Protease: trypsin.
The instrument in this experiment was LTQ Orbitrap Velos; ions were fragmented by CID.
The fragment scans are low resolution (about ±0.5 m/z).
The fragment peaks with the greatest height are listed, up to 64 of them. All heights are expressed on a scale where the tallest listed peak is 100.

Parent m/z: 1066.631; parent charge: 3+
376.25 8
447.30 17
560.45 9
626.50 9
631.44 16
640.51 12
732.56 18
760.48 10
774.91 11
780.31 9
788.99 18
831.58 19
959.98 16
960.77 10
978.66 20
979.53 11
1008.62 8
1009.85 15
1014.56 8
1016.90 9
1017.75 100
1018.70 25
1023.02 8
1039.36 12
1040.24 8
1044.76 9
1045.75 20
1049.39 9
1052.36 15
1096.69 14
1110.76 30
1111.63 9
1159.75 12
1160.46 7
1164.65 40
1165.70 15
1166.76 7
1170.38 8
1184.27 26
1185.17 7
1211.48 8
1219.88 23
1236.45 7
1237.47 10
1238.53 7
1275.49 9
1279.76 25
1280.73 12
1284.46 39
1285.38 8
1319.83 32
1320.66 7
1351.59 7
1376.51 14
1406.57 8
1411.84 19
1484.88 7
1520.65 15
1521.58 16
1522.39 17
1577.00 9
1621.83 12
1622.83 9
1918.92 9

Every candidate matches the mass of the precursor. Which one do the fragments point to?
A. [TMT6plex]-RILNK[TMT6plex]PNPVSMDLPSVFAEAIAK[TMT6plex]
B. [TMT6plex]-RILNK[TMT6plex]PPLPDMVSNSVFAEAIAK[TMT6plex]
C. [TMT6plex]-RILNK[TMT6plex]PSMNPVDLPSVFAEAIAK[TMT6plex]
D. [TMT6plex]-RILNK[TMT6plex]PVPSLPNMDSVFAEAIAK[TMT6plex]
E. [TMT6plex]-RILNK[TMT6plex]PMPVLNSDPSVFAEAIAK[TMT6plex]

Candidate D, [TMT6plex]-RILNK[TMT6plex]PVPSLPNMDSVFAEAIAK[TMT6plex]. Number of matched b and y ions: 19 for A, 21 for B, 19 for C, 27 for D and 21 for E.

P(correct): 99%
Fragment assignments:
376.25 → y(1)
447.30 → y(2)
560.45 → y(3)
631.44 → y(4)
760.48 → y(5)
831.58 → y(6)
978.66 → y(7)
1164.65 → y(9)
1279.76 → y(10)
1621.83 → y(13)
1918.92 → y(16)
1009.85 → y(17)^2+
732.56 → b(9)^2+
1577.00 → b(10)
788.99 → b(10)^2+
1017.75 → b(14)^2+
1110.76 → b(16)^2+
1184.27 → b(17)^2+
1219.88 → b(18)^2+
1284.46 → b(19)^2+
1319.83 → b(20)^2+
1376.51 → b(21)^2+
1411.84 → b(22)^2+
1008.62 → b(14)-18^2+
1052.36 → b(15)-18^2+
959.98 → y(16)^2+ or b(13)^2+
979.53 → y(7) 13C
1165.70 → y(9) 13C
1280.73 → y(10) 13C
1622.83 → y(13) 13C